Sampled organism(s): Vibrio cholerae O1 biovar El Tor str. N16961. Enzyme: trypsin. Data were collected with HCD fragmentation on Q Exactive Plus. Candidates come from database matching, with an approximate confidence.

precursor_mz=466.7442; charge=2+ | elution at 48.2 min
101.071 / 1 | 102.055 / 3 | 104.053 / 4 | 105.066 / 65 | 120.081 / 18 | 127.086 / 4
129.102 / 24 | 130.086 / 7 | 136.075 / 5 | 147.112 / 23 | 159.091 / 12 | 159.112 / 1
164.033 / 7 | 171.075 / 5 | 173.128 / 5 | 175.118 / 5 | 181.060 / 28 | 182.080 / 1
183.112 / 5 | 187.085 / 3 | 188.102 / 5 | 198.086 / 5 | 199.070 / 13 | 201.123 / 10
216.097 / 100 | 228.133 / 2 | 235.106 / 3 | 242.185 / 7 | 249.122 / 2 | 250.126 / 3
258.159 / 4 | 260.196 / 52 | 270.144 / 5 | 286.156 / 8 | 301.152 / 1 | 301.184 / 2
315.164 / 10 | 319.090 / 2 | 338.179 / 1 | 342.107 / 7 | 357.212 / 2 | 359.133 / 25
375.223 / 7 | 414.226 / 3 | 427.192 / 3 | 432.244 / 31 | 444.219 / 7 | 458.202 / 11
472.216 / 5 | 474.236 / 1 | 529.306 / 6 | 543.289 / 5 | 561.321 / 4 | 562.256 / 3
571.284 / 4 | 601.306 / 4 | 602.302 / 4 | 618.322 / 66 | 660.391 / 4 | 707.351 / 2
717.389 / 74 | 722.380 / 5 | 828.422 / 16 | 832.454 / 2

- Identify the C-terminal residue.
  Lysine, written K.

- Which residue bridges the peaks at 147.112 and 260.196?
  The observed gap, 113.084, agrees with the residue mass of leucine or isoleucine (L/I), 113.084.

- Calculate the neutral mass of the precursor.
  M = (m/z − 1.00728) × 2 = 931.474 Da.

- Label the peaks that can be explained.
  147.112 [y1 +K], 260.196 [y2 +L], 375.223 [y3 +D], 432.244 [y4 +G], 618.322 [y5 +W], 717.389 [y6 +V], 216.097 [b2 +SQ], 315.164 [b3 +V], 129.102 [y1-H2O], 130.086 [y1-NH3], 242.185 [y2-H2O], 357.212 [y3-H2O], 301.152 [y5-NH3^2+], 828.422 [y7-NH3], 414.226 [y7-H2O^2+], 198.086 [b2-H2O], 199.070 [b2-NH3], 188.102 [a2], 228.133 [int QV], 359.133 [int WGD], 458.202 [int VWGD], 472.216 [int WGDL], 101.071 [immonium Q], 159.091 [immonium W]

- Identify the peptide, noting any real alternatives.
  SQVWGDLK 0.99

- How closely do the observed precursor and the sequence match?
  That is an error of -2.7 ppm, since the calculated m/z is 466.7454.